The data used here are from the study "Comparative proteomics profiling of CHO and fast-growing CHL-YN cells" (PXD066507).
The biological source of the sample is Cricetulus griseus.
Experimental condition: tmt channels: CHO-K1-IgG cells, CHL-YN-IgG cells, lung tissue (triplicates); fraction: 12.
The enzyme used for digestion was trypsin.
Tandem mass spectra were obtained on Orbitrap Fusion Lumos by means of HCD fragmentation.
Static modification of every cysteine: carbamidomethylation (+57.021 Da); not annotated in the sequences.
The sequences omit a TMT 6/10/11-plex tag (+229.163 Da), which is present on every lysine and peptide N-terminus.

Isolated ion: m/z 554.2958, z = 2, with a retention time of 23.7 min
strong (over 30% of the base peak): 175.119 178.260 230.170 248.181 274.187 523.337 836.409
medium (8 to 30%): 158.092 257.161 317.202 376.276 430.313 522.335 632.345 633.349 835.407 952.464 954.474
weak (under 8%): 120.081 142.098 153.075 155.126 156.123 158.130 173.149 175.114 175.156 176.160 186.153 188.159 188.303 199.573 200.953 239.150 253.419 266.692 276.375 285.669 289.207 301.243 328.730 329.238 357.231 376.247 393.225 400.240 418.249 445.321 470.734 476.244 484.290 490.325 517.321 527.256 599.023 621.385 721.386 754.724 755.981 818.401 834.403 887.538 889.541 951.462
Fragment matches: y(1) +R at 175.12, y(2) +V at 274.19, y(4) +SD at 476.24, b(1) +S at 317.20, b(2) +T at 418.25, b(3) +V at 517.32, b(4) +D at 632.35, b(6) +SD at 834.40, y(1)-NH3 at 158.09, y(2)-NH3 at 257.16, b(2)-H2O at 400.24, a(1) at 289.21, cleaved tag at 230.17
Top candidate: STVDSDVR - 99%
Mods: only the fixed ones
Chemical formula: C42[13C]4H79N12[15N]O18
Theoretical neutral mass: 1106.5771 Da
Precursor error: -0.0 ppm
Intensity explained: 41%
Bond coverage: 6 of 7
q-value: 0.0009
Precursor neutral mass: 1106.577 Da
Stretches of unproven order: S5-D6